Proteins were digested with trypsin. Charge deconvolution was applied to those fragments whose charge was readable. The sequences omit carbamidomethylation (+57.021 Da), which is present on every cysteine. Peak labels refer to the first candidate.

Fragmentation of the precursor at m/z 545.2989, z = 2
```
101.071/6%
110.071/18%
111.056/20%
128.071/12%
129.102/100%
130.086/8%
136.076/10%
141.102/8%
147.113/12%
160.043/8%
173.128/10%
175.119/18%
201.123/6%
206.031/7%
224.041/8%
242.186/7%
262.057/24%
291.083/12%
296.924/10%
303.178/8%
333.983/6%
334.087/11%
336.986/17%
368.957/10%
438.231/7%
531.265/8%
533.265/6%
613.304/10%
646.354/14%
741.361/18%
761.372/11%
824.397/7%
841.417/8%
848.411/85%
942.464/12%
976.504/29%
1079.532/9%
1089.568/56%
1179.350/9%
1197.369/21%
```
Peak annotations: Imm-Q = 101.071, y1 = 175.119, b2 = 242.186, y2 = 303.178, y4 = 533.265, y5 = 646.354, y6 = 761.372, y7 = 848.411, y8 = 976.504
Leading candidate: IKSDLTEQR
Est. probability: 99%
Also possible: none in contention
Chemical formula: C45H80N14O17; Intensity explained: 28%; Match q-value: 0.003